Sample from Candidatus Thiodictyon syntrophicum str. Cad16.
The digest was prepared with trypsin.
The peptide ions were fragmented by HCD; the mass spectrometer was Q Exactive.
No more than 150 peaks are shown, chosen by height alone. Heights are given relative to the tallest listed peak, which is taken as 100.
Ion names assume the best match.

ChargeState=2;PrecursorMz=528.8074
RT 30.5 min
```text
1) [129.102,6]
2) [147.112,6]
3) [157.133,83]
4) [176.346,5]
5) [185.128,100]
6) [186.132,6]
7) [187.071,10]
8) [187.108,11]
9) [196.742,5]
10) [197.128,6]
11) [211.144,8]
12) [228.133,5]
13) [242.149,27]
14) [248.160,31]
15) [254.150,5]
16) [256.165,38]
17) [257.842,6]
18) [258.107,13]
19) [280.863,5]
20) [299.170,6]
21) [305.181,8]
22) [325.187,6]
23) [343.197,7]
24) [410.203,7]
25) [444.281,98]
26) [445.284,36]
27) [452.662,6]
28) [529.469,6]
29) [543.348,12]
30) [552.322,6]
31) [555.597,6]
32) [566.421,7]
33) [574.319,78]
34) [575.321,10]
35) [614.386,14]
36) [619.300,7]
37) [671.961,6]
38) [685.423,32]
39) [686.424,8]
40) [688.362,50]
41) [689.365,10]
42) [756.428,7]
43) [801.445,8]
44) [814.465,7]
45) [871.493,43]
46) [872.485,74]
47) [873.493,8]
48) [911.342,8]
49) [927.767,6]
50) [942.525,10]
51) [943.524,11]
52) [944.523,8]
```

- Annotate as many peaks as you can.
  129.10 y1-H2O, 147.11 y1, 157.13 a2, 185.13 b2, 186.13 b2+i, 228.13 internal LN, 256.17 b3, 299.17 internal ALN, 305.18 y3, 325.19 internal LNP, 574.32 y6, 575.32 y6+i, 688.36 y7, 689.37 y7+i, 801.45 y8, 872.49 y9, 873.49 y9+i, 943.52 y10, 944.52 y10+i

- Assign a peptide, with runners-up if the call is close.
  LAALNPTASAK
Chance of being right: 98%
Lower-ranked matches: none